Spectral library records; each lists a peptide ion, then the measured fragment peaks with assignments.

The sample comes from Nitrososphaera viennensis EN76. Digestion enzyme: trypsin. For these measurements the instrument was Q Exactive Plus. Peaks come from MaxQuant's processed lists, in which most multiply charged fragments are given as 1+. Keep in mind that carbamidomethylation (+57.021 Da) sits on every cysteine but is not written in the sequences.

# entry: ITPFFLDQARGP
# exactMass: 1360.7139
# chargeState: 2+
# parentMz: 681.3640
mz	I	label
97.416	0.124
110.682	0.039
115.279	0.033
118.037	0.046
119.159	0.037
120.007	0.035
120.081	0.166	Imm-F
129.102	0.090
142.123	0.041
147.113	0.038
175.118	0.073
187.144	0.329	a2
215.139	0.205	b2
217.133	0.930	internal PF-CO
223.516	0.064
223.537	0.069
225.042	0.048
228.133	0.080
239.096	0.041
245.128	0.690	internal PF
250.739	0.036
287.202	0.056
392.196	0.239	internal PFF
400.227	0.039	y4
467.743	0.044
528.287	0.392	y5
574.296	0.290	y10(2+)
601.485	0.039
643.318	0.448	y6
756.403	0.452	y7
903.467	1.000	y8
929.577	0.043
1050.525	0.268	y9
1135.609	0.066
1147.597	0.523	y10
1148.564	0.049
1286.825	0.047
How sure: 0.99